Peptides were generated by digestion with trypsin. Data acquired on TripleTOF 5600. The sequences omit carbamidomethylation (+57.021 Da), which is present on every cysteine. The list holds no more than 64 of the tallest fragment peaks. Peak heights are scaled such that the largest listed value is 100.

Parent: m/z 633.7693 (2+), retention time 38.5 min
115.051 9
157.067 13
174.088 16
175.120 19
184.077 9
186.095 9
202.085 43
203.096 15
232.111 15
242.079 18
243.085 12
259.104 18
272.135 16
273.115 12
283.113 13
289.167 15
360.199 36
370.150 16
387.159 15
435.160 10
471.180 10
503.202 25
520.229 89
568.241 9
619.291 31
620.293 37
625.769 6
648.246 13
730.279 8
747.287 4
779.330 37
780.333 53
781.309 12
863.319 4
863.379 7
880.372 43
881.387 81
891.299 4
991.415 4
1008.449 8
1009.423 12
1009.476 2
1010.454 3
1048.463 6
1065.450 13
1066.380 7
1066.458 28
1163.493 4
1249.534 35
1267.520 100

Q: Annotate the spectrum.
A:
  175.12 y1
  289.17 y2
  360.20 y3
  520.23 y4
  619.29 y5
  779.33 y6
  880.37 y7
  1008.45 y8
  1065.45 y9
  202.09 b2
  259.10 b3
  387.16 b4
  648.25 b6
  272.14 y2-NH3
  503.20 y4-NH3
  991.42 y8-NH3
  568.24 y10-NH3++
  242.08 b3-NH3
  471.18 b5-NH3
  730.28 b7-NH3
  174.09 a2

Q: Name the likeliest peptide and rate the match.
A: NSGQTCVCANR
How sure: secure

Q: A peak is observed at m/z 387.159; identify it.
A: The ion observed at m/z 387.159 is b4. It represents the first 4 residues (NSGQ), charge 1+.

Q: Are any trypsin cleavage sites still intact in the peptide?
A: Zero missed sites.